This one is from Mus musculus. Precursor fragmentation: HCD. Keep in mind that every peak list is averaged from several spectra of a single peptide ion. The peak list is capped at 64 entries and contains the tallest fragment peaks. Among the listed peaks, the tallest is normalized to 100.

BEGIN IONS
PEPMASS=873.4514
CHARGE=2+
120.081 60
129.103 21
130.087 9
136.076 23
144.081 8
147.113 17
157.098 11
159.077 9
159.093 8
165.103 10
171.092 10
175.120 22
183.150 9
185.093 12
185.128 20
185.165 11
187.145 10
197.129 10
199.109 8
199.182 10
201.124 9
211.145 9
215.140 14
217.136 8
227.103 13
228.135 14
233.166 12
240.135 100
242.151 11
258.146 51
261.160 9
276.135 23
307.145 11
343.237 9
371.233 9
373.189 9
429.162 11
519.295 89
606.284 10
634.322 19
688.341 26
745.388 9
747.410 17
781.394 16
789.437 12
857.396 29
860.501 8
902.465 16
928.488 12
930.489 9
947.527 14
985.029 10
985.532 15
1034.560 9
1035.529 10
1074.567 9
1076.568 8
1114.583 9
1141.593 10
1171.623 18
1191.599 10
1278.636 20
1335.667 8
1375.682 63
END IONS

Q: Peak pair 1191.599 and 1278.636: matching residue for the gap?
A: That is a gap of 87.037, so it matches serine (S) (residue mass 87.032).

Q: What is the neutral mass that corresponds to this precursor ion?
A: 1744.888 Da, the result of (m/z minus 1.00728) times 2.

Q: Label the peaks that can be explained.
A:
147.113	y1
519.295	y5
634.322	y6
747.410	y7
860.501	y8
947.527	y9
1076.568	y10
1191.599	y11
1278.636	y12
1375.682	y13
688.341	y13++
159.077	b2
258.146	b3
371.233	b4
129.103	y1-H2O
130.087	y1-NH3
201.124	y2-NH3
930.489	y9-NH3
240.135	b3-H2O
343.237	a4
157.098	PS-CO internal
183.150	LP-CO internal
185.093	PS internal
211.145	LP internal
276.135	FGA internal
373.189	PFGA internal
429.162	PSDE internal
120.081	Imm-F

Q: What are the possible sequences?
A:
- ASVLPSDESLLDPFGAK	firm

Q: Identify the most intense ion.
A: The identity of the m/z 240.135 peak is b3-H2O: the first 3 residues (ASV), charge 1+ after loss of water.